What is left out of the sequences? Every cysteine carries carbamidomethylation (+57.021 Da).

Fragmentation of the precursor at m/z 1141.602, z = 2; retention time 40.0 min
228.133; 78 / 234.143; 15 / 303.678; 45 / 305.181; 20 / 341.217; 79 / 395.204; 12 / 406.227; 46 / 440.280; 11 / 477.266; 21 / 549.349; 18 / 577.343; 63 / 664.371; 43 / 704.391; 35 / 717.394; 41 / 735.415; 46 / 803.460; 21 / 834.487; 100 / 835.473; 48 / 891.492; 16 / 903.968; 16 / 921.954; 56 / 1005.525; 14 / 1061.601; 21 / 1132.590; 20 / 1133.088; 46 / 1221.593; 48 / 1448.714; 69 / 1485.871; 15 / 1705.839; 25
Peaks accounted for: 834.487 = b(8), 341.217 = b(3), 228.133 = b(2), 1448.714 = y(15), 577.343 = b(5), 921.954 = y(19)²⁺, 1221.593 = y(12), 1133.088 = prec-NH3²⁺, 735.415 = b(7), 406.227 = y(4), 664.371 = b(6), 717.394 = b(7)-H2O, 704.391 = y(7), 1705.839 = y(18), 1061.601 = b(11), 803.460 = y(8), 477.266 = y(5), 305.181 = y(3), 1132.590 = prec-H2O²⁺, 549.349 = a(5), 891.492 = b(9), 234.143 = y(2), 1005.525 = y(10), 395.204 = internal-VHSA, 440.280 = b(4)
Sequence: VQIVHSAVGGISESDVNLATASK
How sure: very high
Mods: none | Formula: C97H164N28O35 | Intensity explained: 89% | Bonds covered: 16 of 22

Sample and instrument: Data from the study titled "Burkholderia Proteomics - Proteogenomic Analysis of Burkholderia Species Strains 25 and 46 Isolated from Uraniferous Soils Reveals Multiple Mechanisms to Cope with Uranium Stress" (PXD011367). Organism: Burkholderia sp. H5.7(2011). Recorded for this sample: strain: SRS-46; genome: SAMN08567954; material: cells; treatment: uranyl nitrate; dose: 1000 µM uranium; time: 1 day; medium: 4 M medium with 0.04% yeast extract. Digestion of the proteins employed trypsin. Mass spectrometer used: Q Exactive.